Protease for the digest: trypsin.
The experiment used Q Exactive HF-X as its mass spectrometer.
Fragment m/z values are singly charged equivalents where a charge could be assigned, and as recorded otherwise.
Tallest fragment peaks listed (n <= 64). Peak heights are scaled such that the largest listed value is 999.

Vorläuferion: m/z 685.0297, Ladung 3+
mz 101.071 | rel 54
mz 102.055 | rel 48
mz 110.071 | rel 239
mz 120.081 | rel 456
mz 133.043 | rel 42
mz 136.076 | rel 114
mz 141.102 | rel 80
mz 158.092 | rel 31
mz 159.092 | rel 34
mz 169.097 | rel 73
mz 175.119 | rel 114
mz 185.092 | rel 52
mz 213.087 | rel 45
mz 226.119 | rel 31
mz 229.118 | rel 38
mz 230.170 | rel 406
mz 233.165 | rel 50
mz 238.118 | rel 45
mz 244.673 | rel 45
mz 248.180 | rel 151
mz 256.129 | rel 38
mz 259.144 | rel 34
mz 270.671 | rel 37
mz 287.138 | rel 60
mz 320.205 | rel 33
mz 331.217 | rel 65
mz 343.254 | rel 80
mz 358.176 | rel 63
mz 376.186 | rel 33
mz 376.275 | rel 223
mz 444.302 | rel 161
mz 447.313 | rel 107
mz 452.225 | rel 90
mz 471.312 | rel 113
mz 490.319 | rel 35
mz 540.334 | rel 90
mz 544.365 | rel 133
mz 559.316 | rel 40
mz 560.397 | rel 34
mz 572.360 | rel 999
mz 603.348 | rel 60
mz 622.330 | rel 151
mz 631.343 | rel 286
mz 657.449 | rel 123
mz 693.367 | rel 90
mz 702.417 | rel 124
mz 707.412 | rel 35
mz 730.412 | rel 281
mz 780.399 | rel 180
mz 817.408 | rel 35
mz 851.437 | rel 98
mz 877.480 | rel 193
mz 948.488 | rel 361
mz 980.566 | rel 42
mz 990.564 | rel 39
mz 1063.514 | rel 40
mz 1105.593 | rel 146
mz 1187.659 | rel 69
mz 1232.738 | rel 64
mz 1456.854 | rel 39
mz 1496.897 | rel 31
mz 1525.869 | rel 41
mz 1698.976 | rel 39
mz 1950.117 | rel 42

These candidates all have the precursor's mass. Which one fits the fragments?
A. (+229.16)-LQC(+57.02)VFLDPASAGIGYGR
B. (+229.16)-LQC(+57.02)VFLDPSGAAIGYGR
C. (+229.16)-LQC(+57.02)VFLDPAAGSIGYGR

Final answer: A, (+229.16)-LQC(+57.02)VFLDPASAGIGYGR. Compare the matched b and y ions: 15 for A, 12 for B and 13 for C.

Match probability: 99%
Peaks accounted for:
Q immonium	101.07
F immonium	120.08
C(cam) immonium	133.04
Y immonium	136.08
int. PA-28	141.10
y(1)-17	158.09
int. PA	169.10
y(1)	175.12
int. DP-28	185.09
int. DP	213.09
int. LD	229.12
cleaved tag	230.17
int. PAS-18	238.12
int. PAS	256.13
b(1)	343.25
int. FLD	376.19
y(4)	452.23
b(2)	471.31
a(3)	603.35
y(6)	622.33
b(3)	631.34
y(7)	693.37
a(4)	702.42
b(4)	730.41
y(8)	780.40
y(9)	851.44
b(5)	877.48
y(10)	948.49
b(6)	990.56
y(11)	1063.51
b(7)	1105.59